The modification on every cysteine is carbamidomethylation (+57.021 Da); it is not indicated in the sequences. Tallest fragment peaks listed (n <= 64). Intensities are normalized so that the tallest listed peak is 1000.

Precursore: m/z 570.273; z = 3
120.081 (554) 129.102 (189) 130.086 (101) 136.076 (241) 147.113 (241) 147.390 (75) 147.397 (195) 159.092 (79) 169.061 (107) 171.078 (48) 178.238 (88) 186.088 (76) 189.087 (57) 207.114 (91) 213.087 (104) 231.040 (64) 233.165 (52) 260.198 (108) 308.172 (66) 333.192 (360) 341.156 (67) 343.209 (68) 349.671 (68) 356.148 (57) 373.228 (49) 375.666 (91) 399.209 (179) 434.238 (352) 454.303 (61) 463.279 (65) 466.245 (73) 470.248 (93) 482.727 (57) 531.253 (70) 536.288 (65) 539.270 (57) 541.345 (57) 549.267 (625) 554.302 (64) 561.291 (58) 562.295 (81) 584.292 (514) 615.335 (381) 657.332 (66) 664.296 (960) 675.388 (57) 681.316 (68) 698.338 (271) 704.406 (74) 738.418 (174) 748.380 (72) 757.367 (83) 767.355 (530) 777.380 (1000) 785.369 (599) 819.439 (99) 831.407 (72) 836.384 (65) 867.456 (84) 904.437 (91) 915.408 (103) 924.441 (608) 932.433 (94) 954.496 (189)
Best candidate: RQNANNSFIDN[Deamidated]TWK
Estimated probability: 99%
Modifications: deamidation on N11
Formula: C73H109N23O25
Calculated mass: 1707.7965 Da
Intensity explained: 69%
Protein: Eukaryotic translation initiation factor 4 gamma 3 isoform X1 (LOC113495640, A0A7E5VPR5)
Location: 1295-1308
Neutral mass: 1707.797 Da
Order taken from the database: R1-N3
Interpreted peaks: Imm-F 120.081, y1-18 129.102, y1-17 130.086, y1 147.113, Imm-W 159.092, int. NA 186.088, y2 333.192, b6-17^2+ 341.156, b6^2+ 349.671, b3 399.209, y3 434.238, b4 470.248, y4-18 531.253, y4 549.267, b5 584.292, y5 664.296, b6-17 681.316, b6 698.338, a7 757.367, b7-18 767.355, y6 777.380, b7 785.369, a8 904.437, b8-17 915.408, y7 924.441, b8 932.433

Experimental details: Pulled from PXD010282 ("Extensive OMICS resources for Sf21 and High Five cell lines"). The study covers Spodoptera frugiperda and Trichoplusia ni. Sample conditions: strain: High Five; material: cells; extract: tryptic peptides, high pH reversed-phase prefractionated; method: MaxQuant Andromeda peak list, HCD FTMS. enzyme=trypsin. Fragment peaks have been charge-reduced to 1+ wherever their charge could be determined.